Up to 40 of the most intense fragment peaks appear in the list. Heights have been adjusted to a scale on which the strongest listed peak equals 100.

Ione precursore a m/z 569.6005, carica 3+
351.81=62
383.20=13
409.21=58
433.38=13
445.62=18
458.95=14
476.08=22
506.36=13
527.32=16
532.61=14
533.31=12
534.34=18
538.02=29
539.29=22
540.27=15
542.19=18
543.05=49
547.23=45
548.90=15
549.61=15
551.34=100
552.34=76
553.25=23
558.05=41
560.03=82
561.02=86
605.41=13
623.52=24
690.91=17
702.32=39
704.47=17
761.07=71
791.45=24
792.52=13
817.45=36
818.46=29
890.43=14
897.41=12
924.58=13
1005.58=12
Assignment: SVN[+0.9840]GTYPAVDPENTNK (fair, 80%)
Precursor neutral mass: 1705.780 Da
Fragment matches: y6++ (351.81), y7++ (409.21), y8++ (458.95), y4+ (476.08), y10++ (543.05), y5+ (605.41), b6+ (623.52), y6+ (702.32), y14++ (761.07), b8+ (791.45), b8+ isotope (792.52), y7+ (817.45), b9+ (890.43), b10+ (1005.58)

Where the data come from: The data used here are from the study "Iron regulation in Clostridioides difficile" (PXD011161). Organism(s): Clostridioides difficile 050-P50-2011. The sample: material: cells (cytoplasmic proteome); genotype: wild type; treatment: low iron; dose: 0.2 µM iron; time: exponential growth phase; medium: Clostridium difficile minimal medium (CDMM). Proteolysis was carried out with trypsin. Spectra were recorded on LTQ Orbitrap Elite using CID fragmentation. Fragment m/z values are accurate only to about 0.5.